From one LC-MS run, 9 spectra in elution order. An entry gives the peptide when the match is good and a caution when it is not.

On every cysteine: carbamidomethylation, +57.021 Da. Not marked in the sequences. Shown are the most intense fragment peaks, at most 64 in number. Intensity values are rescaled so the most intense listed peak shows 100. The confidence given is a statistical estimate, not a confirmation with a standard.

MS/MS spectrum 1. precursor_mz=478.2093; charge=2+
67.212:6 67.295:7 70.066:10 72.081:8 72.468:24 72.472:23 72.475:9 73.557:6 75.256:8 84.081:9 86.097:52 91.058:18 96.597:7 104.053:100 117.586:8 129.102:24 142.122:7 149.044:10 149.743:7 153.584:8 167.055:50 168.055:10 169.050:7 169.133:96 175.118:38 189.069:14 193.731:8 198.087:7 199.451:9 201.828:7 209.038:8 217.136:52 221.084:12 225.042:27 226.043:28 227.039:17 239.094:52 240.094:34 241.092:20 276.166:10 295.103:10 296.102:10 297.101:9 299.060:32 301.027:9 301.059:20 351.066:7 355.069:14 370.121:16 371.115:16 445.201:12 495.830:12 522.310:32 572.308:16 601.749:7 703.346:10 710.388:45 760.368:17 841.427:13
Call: MGM(ox)NMVTR - 0.45; alternatively MGMNM(ox)VTR - 0.45
Annotated peaks, taking the likeliest candidate: {"72.08": "imm. V", "104.05": "imm. M", "175.12": "y1", "189.07": "b2", "276.17": "y2"}

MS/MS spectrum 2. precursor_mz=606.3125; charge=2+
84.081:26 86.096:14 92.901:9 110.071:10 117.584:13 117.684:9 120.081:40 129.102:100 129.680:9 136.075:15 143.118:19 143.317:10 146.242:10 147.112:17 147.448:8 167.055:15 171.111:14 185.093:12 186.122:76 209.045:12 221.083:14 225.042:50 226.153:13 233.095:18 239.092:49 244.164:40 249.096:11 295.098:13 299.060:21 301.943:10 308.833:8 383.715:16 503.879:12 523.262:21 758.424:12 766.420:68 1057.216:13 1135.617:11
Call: EMGKPPAAWPK - 0.90
Stretches of unproven order: E1-K4, P5-W9
Annotated peaks: {"84.08": "imm. K-NH3", "129.10": "y1-H2O", "147.11": "y1", "226.15": "y2-H2O", "233.10": "a2", "244.16": "y2", "383.72": "y7++", "766.42": "y7"}

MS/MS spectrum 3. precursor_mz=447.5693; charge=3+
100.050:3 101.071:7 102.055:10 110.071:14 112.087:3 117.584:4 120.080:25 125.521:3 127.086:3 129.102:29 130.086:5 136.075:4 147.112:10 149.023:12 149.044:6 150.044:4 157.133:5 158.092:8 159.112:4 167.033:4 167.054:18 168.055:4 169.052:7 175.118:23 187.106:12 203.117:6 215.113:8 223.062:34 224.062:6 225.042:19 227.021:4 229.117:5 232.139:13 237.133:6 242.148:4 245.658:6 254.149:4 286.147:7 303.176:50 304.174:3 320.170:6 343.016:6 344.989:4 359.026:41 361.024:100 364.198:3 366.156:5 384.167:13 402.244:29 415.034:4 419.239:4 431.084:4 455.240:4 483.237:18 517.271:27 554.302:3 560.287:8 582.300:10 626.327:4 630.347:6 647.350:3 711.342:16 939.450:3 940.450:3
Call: M(ox)VHVVELDVAGR - 0.99
Stretches of unproven order: M1-H3
Annotated peaks: {"102.06": "imm. E", "110.07": "imm. H", "112.09": "imm. R-NH3", "158.09": "y1-NH3", "175.12": "y1", "215.11": "y2-NH3", "232.14": "y2", "286.15": "y3-NH3", "303.18": "y3", "320.17": "b3-CH4SO", "366.16": "b3-H2O", "384.17": "b3", "402.24": "y4", "419.24": "b4-CH4SO", "455.24": "a4", "483.24": "b4", "517.27": "y5", "582.30": "b5", "630.35": "y6", "647.35": "b6-CH4SO", "711.34": "b6", "939.45": "b8", "940.45": "b8 isotope"}

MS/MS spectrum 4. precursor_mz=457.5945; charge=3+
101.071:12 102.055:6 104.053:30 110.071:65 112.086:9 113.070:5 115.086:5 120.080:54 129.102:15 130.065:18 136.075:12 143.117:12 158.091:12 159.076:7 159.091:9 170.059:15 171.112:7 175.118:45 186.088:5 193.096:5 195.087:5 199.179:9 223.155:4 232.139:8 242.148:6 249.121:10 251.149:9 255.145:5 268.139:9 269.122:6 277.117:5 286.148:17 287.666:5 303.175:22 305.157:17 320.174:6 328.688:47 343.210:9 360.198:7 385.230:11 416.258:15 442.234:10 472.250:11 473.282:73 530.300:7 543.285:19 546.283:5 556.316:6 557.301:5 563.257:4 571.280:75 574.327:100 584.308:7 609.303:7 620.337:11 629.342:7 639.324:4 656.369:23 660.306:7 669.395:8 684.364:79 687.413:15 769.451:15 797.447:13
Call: IGRDELLTGLQR - 0.99
Stretches of unproven order: R3-D4
Annotated peaks: {"101.07": "imm. Q", "102.06": "imm. E", "112.09": "imm. R-NH3", "143.12": "a2", "158.09": "y1-NH3", "159.08": "int. TG", "171.11": "b2", "175.12": "y1", "242.15": "int. LQ", "286.15": "b5++", "287.67": "y5++", "303.18": "y2", "416.26": "y3", "442.23": "b4", "473.28": "y4", "543.29": "a5", "556.32": "y5-H2O", "557.30": "y5-NH3", "571.28": "b5", "574.33": "y5", "620.34": "y11-H2O++", "629.34": "y11++", "656.37": "a6", "669.40": "y6-H2O", "684.36": "b6", "687.41": "y6", "769.45": "a7", "797.45": "b7"}

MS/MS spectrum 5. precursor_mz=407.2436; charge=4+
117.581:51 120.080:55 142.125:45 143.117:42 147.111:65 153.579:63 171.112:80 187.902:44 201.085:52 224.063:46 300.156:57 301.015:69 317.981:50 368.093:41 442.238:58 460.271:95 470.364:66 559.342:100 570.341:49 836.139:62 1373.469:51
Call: RGIDKAVEVVVAELK - 0.90
Stretches of unproven order: R1-D4, A6-V10, A12-L14
Annotated peaks: {"147.11": "y1", "300.16": "int. AVE", "442.24": "b4", "460.27": "y4", "559.34": "y5", "570.34": "b5"}

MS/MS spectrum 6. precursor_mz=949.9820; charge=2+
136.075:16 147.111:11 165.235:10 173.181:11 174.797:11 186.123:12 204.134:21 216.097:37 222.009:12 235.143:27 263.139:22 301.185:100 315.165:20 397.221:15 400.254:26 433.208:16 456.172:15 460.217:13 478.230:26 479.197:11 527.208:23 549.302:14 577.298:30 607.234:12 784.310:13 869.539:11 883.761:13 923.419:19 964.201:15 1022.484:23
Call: VYTNVPQDDAPWIVPGK - 0.90
Stretches of unproven order: V1-Y2, T3-N4, P6-I13
Annotated peaks: {"136.08": "imm. Y", "147.11": "y1", "186.12": "y2-H2O", "204.13": "y2", "216.10": "int. TN", "235.14": "a2", "263.14": "b2", "301.19": "y3", "315.17": "int. TNV", "397.22": "int. PWI", "400.25": "y4", "456.17": "int. PQDD", "460.22": "b4-H2O", "478.23": "b4", "527.21": "int. PQDDA", "549.30": "a5", "577.30": "b5"}

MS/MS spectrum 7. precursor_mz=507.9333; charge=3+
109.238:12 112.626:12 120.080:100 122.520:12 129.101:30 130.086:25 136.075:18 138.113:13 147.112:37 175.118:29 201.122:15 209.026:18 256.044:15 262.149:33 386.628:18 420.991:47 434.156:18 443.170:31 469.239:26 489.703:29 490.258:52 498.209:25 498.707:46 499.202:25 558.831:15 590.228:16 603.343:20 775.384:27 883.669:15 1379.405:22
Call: IGSGTALFGDIVESR - 0.90
Stretches of unproven order: I1-F8, G9-D10, V12-E13
Annotated peaks: {"120.08": "imm. F", "175.12": "y1", "262.15": "y2", "469.24": "b6-H2O", "490.26": "y4", "603.34": "y5", "775.38": "y7"}

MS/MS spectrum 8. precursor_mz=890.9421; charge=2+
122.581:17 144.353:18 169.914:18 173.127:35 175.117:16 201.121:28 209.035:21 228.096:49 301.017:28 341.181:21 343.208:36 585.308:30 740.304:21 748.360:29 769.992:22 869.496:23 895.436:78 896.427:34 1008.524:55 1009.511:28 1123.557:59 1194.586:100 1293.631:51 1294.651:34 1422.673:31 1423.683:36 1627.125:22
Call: GTSIEVADLFYNQPAR - 0.99
Stretches of unproven order: G1-I4, E5-V6, N12-Q13, P14-A15
Annotated peaks: {"173.13": "int. SI-CO", "175.12": "y1", "201.12": "int. SI", "228.10": "b3-H2O", "341.18": "b4-H2O", "343.21": "y3", "585.31": "y5", "748.36": "y6", "895.44": "y7", "1008.52": "y8", "1123.56": "y9", "1194.59": "y10", "1422.67": "y12", "1423.68": "y12 isotope"}

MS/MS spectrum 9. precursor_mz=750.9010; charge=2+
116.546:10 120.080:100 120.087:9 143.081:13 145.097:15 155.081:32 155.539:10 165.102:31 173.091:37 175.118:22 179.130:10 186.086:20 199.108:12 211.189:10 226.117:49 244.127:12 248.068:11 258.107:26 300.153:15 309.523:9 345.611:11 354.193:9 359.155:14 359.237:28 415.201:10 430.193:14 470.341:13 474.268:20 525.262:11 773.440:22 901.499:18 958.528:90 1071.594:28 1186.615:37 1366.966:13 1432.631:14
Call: ATAADLGQTVVDALR - 0.99
Stretches of unproven order: A1-T2, T9-V11, A13-L14
Annotated peaks: {"143.08": "int. AA", "145.10": "a2", "155.08": "b2-H2O", "173.09": "b2", "175.12": "y1", "186.09": "int. GQ", "226.12": "b3-H2O", "244.13": "b3", "258.11": "int. AAD", "300.15": "int. ADL", "359.16": "int. TAAD", "359.24": "y3", "430.19": "b5", "474.27": "y4", "525.26": "b6-H2O", "773.44": "y7", "901.50": "y8", "958.53": "y9", "1071.59": "y10", "1186.62": "y11"}

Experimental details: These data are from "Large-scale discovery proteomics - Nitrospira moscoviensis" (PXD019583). Taxon: Nitrospira moscoviensis. Sample conditions: run type: fraction series; strain: M-1; genome: NZ_CP011801.1; material: cells; medium: NOB mineral salts medium with nitrite; setting: membrane bioreactor, steady state; extract: soluble protein fraction, high pH reversed-phase fractionated; fraction: high pH fraction 5. The protein sample was treated with trypsin for digestion. The instrument in this experiment was Q Exactive.